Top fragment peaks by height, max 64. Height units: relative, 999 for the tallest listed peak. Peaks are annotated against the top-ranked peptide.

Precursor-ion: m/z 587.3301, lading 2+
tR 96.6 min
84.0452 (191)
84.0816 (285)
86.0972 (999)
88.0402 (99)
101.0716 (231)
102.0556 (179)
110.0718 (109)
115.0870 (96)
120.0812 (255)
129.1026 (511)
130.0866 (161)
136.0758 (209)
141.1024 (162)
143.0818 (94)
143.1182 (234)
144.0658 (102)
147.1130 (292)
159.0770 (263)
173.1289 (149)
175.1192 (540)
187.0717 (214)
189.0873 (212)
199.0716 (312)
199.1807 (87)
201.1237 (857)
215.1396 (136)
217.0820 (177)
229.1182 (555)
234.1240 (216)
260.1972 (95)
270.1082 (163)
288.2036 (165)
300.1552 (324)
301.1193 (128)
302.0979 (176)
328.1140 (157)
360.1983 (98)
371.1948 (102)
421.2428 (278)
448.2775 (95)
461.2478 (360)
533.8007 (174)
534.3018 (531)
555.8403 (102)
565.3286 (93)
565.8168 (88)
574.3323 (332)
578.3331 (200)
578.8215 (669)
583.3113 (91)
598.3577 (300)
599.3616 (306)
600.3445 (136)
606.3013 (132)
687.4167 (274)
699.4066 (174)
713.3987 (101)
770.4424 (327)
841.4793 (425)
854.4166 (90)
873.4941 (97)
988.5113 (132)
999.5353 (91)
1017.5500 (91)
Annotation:
m/z 86.0972: L/I immonium
m/z 175.1192: y1
m/z 360.1983: y3
m/z 461.2478: y4
m/z 574.3323: y5
m/z 578.8215: precursor-NH3++
m/z 999.5353: b9
m/z 1017.5500: y9
Peptide candidates: {"RGWTVITANR": 0.99}
Calculated mass: 1172.6414 Da; Mass error: +3.6 ppm; Bond coverage: 5 of 9; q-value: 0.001; Precursor neutral mass: 1172.646 Da; Residues whose order the peaks leave open: G2-V5, A8-N9

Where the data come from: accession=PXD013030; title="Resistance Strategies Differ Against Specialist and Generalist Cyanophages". The digest was prepared with trypsin. Acquisition details: instrument Q Exactive, fragmentation HCD.